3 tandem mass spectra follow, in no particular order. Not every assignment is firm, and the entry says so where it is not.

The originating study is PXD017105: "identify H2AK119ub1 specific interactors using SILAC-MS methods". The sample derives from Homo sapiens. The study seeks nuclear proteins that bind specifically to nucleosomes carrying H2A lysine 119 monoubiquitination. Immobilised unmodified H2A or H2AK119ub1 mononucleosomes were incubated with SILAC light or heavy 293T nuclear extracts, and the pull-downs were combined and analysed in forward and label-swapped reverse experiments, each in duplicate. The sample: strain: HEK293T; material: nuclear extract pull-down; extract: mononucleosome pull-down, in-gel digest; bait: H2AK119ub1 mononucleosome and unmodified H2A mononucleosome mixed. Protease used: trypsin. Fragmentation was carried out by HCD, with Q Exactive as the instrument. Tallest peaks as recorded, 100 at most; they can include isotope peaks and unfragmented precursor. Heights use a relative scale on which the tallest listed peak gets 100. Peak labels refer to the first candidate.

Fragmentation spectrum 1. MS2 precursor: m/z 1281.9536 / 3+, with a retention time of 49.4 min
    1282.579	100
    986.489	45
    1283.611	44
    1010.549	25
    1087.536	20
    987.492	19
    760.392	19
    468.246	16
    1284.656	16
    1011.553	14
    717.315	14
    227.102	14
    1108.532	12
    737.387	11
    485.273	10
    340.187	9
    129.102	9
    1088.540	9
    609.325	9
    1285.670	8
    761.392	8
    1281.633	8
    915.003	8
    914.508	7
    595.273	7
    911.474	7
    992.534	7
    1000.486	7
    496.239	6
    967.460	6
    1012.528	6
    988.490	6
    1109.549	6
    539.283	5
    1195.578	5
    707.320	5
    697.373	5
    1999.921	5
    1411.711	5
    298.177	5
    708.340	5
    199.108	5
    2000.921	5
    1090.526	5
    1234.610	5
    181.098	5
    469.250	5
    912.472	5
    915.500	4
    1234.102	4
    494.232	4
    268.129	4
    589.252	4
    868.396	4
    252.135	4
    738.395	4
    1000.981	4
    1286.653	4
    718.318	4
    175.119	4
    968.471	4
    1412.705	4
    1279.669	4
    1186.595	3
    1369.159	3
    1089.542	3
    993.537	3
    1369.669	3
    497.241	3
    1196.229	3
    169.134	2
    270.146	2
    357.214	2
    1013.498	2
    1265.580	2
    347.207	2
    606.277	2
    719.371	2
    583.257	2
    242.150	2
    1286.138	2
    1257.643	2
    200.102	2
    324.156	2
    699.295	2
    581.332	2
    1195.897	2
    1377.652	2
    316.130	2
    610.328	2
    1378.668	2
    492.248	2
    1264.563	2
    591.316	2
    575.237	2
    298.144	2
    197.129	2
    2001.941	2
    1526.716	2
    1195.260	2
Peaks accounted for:
* 175.119 = y1
* 347.207 = y3
* 760.392 = y7
* 986.489 = y9
* 1087.536 = y10
* 1186.595 = y11
* 1411.711 = y13
* 1526.716 = y14
* 1999.921 = y19
* 1000.486 = y19^2+
* 1234.102 = y23^2+
* 583.257 = b5
* 1108.532 = b10
* 1377.652 = b13
* 485.273 = b5-H3PO4
* 911.474 = b9-H3PO4
* 1010.549 = b10-H3PO4
* 1090.526 = b10-H2O
* 1279.669 = b13-H3PO4
* 252.135 = internal-PTA-H2O
* 270.146 = internal-PTA
* 298.177 = internal-VPT
* 324.156 = internal-PEP
* 340.187 = internal-PEL
* 468.246 = internal-PELQ
* 496.239 = internal-PTAPE
* 609.325 = internal-PTAPEL
* 469.250 = internal-PELQ 13C
* 497.241 = internal-PTAPE 13C
* 610.328 = internal-PTAPEL 13C
* 761.392 = y7 13C
* 912.472 = b9-H3PO4 13C
* 987.492 = y9 13C
* 988.490 = y9 13C2
* 1000.981 = y19^2+ 13C
* 1011.553 = b10-H3PO4 13C
* 1088.540 = y10 13C
* 1089.542 = y10 13C2
* 1234.610 = y23^2+ 13C
* 1412.705 = y13 13C
* 2000.921 = y19 13C
* 2001.941 = y19 13C2
Proposed peptide: S(+79.97)SVKTPETVVPTAPELQPSTSTDQPVTPEPTSQATR, 45% / SS(+79.97)VKTPETVVPTAPELQPSTSTDQPVTPEPTSQATR, 20% / SSVKT(+79.97)PETVVPTAPELQPSTSTDQPVTPEPTSQATR, 20% / another sequence or form, 15%
The fragments leave the site open.

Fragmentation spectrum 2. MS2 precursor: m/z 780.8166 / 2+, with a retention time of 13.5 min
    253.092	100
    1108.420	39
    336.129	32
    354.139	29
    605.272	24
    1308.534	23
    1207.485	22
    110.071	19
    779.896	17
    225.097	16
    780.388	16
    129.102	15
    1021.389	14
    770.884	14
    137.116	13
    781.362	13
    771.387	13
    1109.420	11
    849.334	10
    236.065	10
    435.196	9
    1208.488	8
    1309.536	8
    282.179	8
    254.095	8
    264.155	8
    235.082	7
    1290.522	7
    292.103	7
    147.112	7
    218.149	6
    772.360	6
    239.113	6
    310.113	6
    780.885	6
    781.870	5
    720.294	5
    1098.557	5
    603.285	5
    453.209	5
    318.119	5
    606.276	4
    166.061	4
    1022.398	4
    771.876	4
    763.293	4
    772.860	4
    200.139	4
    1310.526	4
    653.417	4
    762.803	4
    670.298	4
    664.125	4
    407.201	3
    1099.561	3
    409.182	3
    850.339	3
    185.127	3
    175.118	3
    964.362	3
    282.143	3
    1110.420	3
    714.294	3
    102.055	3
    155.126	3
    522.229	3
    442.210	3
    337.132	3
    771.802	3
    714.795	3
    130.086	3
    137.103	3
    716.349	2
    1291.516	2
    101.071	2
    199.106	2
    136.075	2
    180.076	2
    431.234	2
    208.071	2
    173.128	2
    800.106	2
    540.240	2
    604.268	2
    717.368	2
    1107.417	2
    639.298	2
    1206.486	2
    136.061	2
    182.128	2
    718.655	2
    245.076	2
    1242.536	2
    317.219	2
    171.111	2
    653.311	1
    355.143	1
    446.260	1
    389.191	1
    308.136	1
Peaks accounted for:
* 185.127 = y1
* 282.179 = y2
* 442.210 = y3
* 605.272 = y4
* 720.294 = y5
* 849.334 = y6
* 964.362 = y7
* 1021.389 = y8
* 1108.420 = y9
* 1207.485 = y10
* 1308.534 = y11
* 253.092 = b2
* 354.139 = b3
* 453.209 = b4
* 540.240 = b5
* 1290.522 = y11-H2O
* 714.294 = y12-H2O^2+
* 235.082 = b2-H2O
* 336.129 = b3-H2O
* 435.196 = b4-H2O
* 522.229 = b5-H2O
* 225.097 = a2
* 771.802 = precursor-H2O^2+
* 239.113 = internal-HT
* 245.076 = internal-DE
* 102.055 = imm(E)
* 110.071 = imm(H)
* 136.075 = imm(Y)
* 254.095 = b2 13C
* 337.132 = b3-H2O 13C
* 355.143 = b3 13C
* 606.276 = y4 13C
* 714.795 = y12-H2O^2+ 13C
* 850.339 = y6 13C
* 1022.398 = y8 13C
* 1109.420 = y9 13C
* 1110.420 = y9 13C2
* 1208.488 = y10 13C
* 1291.516 = y11-H2O 13C
* 1309.536 = y11 13C
Proposed peptide: DHTVSGDEDYC(+57.02)PR(+10.01), 99%

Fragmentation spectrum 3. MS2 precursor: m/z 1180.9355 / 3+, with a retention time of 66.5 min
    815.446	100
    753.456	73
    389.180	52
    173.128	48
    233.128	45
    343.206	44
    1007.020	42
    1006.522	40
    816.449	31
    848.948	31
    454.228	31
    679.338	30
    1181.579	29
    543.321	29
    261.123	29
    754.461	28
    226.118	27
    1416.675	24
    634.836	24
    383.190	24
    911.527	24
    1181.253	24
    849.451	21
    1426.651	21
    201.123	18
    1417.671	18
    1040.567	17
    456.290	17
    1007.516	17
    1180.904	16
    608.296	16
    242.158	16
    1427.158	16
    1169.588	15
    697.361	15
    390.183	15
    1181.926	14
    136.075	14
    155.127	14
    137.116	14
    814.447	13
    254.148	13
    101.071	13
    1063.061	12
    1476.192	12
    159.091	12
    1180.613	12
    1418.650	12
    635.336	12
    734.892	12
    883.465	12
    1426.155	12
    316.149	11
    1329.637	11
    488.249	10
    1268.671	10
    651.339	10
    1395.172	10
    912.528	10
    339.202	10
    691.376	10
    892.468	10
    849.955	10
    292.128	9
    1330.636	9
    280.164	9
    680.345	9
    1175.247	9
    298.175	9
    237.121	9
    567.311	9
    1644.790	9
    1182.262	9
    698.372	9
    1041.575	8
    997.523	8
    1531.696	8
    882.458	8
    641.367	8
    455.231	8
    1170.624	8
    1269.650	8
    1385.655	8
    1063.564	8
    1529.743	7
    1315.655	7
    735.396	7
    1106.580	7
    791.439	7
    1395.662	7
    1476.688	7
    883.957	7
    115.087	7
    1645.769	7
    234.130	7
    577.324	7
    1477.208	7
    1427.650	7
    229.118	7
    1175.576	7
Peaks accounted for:
* 155.127 = y1
* 242.158 = y2
* 343.206 = y3
* 456.290 = y4
* 543.321 = y5
* 753.456 = y7
* 911.527 = y9
* 1329.637 = y12
* 1416.675 = y13
* 1529.743 = y14
* 1644.790 = y15
* 254.148 = b2
* 383.190 = b3
* 608.296 = b5
* 679.338 = b6
* 815.446 = b7
* 1040.567 = b9
* 577.324 = b10^2+
* 1268.671 = b11
* 634.836 = b11^2+
* 691.376 = b12^2+
* 734.892 = b13^2+
* 791.439 = b14^2+
* 848.948 = b15^2+
* 892.468 = b16^2+
* 1006.522 = b18^2+
* 1063.061 = b19^2+
* 1106.580 = b20^2+
* 137.116 = y1-H2O
* 237.121 = b2-NH3
* 883.465 = b16-H2O^2+
* 997.523 = b18-H2O^2+
* 1385.655 = b25-H2O^2+
* 651.339 = a6
* 1175.247 = precursor-NH3^3+
* 173.128 = internal-LS-CO
* 201.123 = internal-LS
* 226.118 = internal-PQ
* 229.118 = internal-LD
* 280.164 = internal-PLS-H2O
* 298.175 = internal-PLS
* 316.149 = internal-DLS
* 339.202 = internal-PQL
* 454.228 = internal-PQLD
* 567.311 = internal-PQLDL
* 101.071 = imm(Q)
* 455.231 = internal-PQLD 13C
* 635.336 = b11^2+ 13C
* 680.345 = b6 13C
* 735.396 = b13^2+ 13C
* 754.461 = y7 13C
* 816.449 = b7 13C
* 849.451 = b15^2+ 13C
* 849.955 = b15^2+ 13C2
* 912.528 = y9 13C
* 1007.020 = b18^2+ 13C
* 1007.516 = b18^2+ 13C2
* 1041.575 = b9 13C
* 1063.564 = b19^2+ 13C
* 1175.576 = precursor-NH3^3+ 13C
* 1330.636 = y12 13C
* 1417.671 = y13 13C
Proposed peptide: SR(+10.01)EPQAK(+8.01)PQLDLSIDSLDLSC(+57.02)EEGTPLSITSK(+8.01), 99%